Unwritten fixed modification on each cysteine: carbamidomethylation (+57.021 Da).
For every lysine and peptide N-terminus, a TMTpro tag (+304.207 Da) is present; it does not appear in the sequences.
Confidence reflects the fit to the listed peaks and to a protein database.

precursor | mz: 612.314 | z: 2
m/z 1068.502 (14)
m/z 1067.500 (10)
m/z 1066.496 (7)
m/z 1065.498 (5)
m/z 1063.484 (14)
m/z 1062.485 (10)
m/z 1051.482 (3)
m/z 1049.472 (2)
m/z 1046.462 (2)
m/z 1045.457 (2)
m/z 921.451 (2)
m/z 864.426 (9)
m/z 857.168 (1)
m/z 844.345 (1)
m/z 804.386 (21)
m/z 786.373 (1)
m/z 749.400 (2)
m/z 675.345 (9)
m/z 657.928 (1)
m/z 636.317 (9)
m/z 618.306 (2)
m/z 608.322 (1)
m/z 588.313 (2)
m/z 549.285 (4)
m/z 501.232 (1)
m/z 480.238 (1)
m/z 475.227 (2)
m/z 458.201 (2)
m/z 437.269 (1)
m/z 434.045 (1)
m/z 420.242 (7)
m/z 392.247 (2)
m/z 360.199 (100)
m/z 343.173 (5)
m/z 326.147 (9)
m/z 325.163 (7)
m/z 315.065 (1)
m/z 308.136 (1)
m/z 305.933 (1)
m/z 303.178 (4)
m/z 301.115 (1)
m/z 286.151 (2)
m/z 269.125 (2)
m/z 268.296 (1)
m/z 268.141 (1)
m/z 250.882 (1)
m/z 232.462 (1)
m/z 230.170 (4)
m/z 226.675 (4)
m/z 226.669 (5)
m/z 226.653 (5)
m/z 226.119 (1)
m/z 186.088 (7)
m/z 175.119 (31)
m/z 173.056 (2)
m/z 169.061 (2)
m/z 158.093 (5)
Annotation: 175.119 [y(1)+], 303.178 [y(2)+], 360.199 [y(3)+], 475.227 [y(4)+], 588.313 [y(5)+], 675.345 [y(6)+], 804.386 [y(7)+], 420.242 [b(1)+], 549.285 [b(2)+], 636.317 [b(3)+], 749.400 [b(4)+], 864.426 [b(5)+], 921.451 [b(6)+], 158.093 [y(1)-NH3+], 286.151 [y(2)-NH3+], 343.173 [y(3)-NH3+], 458.201 [y(4)-NH3+], 786.373 [y(7)-H2O+], 618.306 [b(3)-H2O+], 392.247 [a(1)+], 608.322 [a(3)+], 173.056 [int(DG)], 186.088 [int(GQ)], 301.115 [int(DGQ)]
Proposed peptide: DESLDGQR, 0.99
Mods: only the fixed ones | Calculated monoisotopic mass: 1222.6114 Da | Matched intensity: 65% | Bond coverage: 7 of 7 | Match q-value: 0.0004 | Source protein: Thyroid hormone receptor interactor 4 (Trip4, A0ABK0LWZ7) | Location: 245-252 | Organism: Rattus norvegicus

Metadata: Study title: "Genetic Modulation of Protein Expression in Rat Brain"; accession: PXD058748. Organism of origin: Rattus norvegicus. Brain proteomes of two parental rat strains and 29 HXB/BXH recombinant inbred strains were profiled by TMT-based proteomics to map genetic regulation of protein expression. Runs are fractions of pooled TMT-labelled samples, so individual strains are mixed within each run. Whole brain lysed in urea, Lys-C and trypsin digestion, 11-plex or 16-plex TMT labelling, offline basic reversed-phase fractionation, acidic LC-MS/MS on Orbitrap Fusion. Protease: trypsin. For these measurements the instrument was Orbitrap Fusion and fragmentation was done by HCD.